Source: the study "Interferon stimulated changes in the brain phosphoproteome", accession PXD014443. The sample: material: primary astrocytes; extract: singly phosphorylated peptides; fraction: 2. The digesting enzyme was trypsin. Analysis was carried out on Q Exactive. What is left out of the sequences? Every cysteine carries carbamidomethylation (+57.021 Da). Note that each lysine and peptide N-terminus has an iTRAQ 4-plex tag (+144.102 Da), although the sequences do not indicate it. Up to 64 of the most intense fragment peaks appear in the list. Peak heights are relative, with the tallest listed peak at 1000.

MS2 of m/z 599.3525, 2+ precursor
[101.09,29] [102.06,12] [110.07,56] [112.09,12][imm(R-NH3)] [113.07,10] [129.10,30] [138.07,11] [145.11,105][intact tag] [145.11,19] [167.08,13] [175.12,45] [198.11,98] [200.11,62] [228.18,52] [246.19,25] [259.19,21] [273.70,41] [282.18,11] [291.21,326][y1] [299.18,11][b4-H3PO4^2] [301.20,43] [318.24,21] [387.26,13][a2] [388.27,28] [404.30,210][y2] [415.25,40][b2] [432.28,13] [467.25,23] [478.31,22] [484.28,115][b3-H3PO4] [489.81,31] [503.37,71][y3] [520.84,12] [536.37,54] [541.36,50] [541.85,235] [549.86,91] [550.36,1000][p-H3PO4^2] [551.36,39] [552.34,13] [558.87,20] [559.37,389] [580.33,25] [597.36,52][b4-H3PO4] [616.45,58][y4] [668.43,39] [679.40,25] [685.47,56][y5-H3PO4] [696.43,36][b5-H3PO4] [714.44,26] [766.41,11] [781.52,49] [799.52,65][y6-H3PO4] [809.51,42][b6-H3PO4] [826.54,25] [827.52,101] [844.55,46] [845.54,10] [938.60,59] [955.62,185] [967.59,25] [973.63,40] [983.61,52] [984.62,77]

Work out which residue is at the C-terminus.
The residue is lysine (K).

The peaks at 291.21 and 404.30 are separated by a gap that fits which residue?
Gap of 113.09 observed, consistent with residue mass 113.08 for leucine or isoleucine (L/I).

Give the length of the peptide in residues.
Residue count: 7.

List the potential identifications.
RNS[Phospho]LVLK, high, 99%